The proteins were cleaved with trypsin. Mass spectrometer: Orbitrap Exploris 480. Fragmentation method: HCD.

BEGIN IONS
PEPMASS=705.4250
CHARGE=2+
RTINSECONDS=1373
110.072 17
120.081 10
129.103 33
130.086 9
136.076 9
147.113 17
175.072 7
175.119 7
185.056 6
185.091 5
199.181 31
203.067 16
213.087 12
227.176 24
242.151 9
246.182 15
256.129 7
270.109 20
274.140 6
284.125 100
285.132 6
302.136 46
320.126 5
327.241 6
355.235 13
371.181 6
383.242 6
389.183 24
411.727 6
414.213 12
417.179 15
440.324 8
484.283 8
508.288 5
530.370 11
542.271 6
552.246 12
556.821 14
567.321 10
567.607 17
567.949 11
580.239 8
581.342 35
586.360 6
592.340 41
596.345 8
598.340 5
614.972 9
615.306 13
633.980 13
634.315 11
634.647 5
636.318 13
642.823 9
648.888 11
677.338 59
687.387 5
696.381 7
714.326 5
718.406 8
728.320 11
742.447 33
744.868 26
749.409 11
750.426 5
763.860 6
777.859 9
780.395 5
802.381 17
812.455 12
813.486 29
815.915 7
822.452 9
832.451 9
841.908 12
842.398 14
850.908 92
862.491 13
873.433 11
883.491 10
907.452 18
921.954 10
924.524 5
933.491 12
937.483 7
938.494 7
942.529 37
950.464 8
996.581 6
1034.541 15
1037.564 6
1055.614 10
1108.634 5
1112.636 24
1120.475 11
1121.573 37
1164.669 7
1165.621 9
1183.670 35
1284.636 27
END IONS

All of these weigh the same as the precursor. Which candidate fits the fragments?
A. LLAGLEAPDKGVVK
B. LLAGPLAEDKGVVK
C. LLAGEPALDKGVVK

Best fit: A

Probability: 99%
Identified fragments: y_1-H2O 129.103, y_1-NH3 130.086, y_1 147.113, a_2 199.181, b_2 227.176, LAG internal 242.151, y_2 246.182, APD internal 284.125, y_3-H2O 327.241, b_4 355.235, y_5 530.370, y_11++ 556.821, y_12++ 592.340, PDKGVV internal 596.345, y_13++ 648.888, y_7 742.447, y_8 813.486, y_9-H2O 924.524, y_9 942.529, y_10 1055.614, y_11 1112.636, b_12 1164.669, y_12 1183.670
Looks chimeric with: DSVLPDGFYSTTNHPTHVK/3 at m/z 705.68, with b_2 203.067, b_3 302.136, y_3 383.242, y_5 581.342, y_6 718.406, y_7 832.451, y_8 933.491, y_9 1034.541, y_10 1121.573, y_11 1284.636